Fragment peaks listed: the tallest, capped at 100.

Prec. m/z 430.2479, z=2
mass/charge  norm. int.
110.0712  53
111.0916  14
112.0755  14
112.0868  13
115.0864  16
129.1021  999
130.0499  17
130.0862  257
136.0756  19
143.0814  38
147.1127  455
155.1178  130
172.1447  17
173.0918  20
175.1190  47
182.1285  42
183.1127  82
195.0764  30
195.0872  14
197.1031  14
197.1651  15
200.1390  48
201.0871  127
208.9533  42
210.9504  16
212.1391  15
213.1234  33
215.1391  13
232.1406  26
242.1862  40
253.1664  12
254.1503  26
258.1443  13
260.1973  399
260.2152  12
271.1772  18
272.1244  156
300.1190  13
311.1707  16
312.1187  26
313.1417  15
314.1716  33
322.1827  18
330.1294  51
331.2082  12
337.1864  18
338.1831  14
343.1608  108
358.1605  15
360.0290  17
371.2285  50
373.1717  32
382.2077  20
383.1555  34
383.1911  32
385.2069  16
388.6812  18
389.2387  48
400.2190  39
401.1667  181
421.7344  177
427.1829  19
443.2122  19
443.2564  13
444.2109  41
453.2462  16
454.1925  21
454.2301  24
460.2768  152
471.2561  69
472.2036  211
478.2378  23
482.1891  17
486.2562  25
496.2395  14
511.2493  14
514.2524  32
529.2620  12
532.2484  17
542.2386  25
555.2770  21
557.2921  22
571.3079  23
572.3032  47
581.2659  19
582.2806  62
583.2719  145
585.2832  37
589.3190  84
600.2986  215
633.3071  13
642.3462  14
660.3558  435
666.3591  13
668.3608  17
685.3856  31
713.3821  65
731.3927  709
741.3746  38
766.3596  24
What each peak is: 147.1127 is y1 +K, 260.1973 is y2 +I, 389.2387 is y3 +E, 460.2768 is y4 +A, 589.3190 is y5 +E, 660.3558 is y6 +A, 731.3927 is y7 +A, 200.1390 is b2 +KA, 271.1772 is b3 +A, 400.2190 is b4 +E, 471.2561 is b5 +A, 600.2986 is b6 +E, 713.3821 is b7 +I, 129.1021 is y1-18, 130.0862 is y1-17, 242.1862 is y2-18, 371.2285 is y3-18, 571.3079 is y5-18, 642.3462 is y6-18, 182.1285 is b2-18, 183.1127 is b2-17, 253.1664 is b3-18, 254.1503 is b3-17, 382.2077 is b4-18, 383.1911 is b4-17, 453.2462 is b5-18, 454.2301 is b5-17, 583.2719 is b6-17, 172.1447 is a2, 572.3032 is a6, 685.3856 is a7, 421.7344 is prec-17^2, 115.0864 is int(AA-28), 143.0814 is int(AA), 173.0918 is int(AE-28), 201.0871 is int(AE), 272.1244 is int(AAE), 312.1187 is int(EAE-18), 314.1716 is int(AEI), 330.1294 is int(EAE), 343.1608 is int(AAEA), 401.1667 is int(AEAE), 443.2122 is int(EAEI)
Proposed peptide: KAAEAEIK, 0.99
Mods: none; Elemental formula: C37H66N10O13; Explained intensity: 78%; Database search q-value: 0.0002; From protein: 3-hydroxyacyl-[acyl-carrier-protein] dehydratase FabZ (fabZ, A0A857DMI2); Position in protein: 129-136; Protein's organism: Dehalobacter restrictus; Order taken from the database: none

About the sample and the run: The proteins were cleaved with trypsin. Note that the data were acquired on Orbitrap Exploris 480 with HCD fragmentation.